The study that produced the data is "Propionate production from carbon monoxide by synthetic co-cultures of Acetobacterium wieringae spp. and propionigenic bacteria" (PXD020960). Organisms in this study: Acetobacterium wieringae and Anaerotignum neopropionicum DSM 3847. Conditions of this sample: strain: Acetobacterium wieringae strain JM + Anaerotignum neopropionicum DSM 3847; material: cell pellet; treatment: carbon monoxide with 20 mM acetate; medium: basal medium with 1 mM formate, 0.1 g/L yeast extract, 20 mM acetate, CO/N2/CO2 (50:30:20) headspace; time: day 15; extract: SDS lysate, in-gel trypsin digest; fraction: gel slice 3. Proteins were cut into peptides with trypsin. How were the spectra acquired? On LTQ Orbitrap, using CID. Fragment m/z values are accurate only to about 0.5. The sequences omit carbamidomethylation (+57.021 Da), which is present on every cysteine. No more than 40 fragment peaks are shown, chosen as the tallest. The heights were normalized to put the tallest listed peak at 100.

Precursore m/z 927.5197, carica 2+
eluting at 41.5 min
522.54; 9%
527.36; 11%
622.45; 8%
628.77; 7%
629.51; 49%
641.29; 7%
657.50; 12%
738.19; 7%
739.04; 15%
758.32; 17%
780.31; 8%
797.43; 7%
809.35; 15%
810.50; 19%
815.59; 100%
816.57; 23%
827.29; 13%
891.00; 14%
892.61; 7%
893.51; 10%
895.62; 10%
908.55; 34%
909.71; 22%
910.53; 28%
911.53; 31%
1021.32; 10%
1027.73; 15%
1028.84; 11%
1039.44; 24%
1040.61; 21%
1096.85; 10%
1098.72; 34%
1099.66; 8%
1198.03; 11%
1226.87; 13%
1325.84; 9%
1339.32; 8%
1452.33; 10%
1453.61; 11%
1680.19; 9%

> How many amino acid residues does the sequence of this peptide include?
17 residues.

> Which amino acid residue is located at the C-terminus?
That is arginine (R).

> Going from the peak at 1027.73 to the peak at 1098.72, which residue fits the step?
The peaks are 70.99 apart, matching alanine (A) with residue mass 71.04.

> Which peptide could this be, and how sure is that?
EALSQQVAVIGENLNIR, strong, 90%

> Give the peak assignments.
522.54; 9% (unknown)
527.36; 11% (unknown)
622.45; 8% (unknown)
628.77; 7% (unknown)
629.51; 49% (y5)
641.29; 7% (unknown)
657.50; 12% (b6)
738.19; 7% (b7-H2O)
739.04; 15% (unknown)
758.32; 17% (y6)
780.31; 8% (unknown)
797.43; 7% (y7-H2O)
809.35; 15% (unknown)
810.50; 19% (b8-NH3)
815.59; 100% (y7)
816.57; 23% (y7 13C)
827.29; 13% (b8 or y15++)
891.00; 14% (unknown)
892.61; 7% (unknown)
893.51; 10% (unknown)
895.62; 10% (unknown)
908.55; 34% (b9-H2O)
909.71; 22% (b9-H2O 13C)
910.53; 28% (y8-H2O)
911.53; 31% (y8-NH3)
1021.32; 10% (unknown)
1027.73; 15% (y9)
1028.84; 11% (y9 13C)
1039.44; 24% (b10)
1040.61; 21% (unknown)
1096.85; 10% (b11)
1098.72; 34% (y10)
1099.66; 8% (y10 13C)
1198.03; 11% (y11)
1226.87; 13% (unknown)
1325.84; 9% (y12)
1339.32; 8% (unknown)
1452.33; 10% (unknown)
1453.61; 11% (unknown)
1680.19; 9% (b16)

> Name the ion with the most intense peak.
At m/z 815.59 the ion is y7, which denotes the last 7 residues (GENLNIR), charge 1+.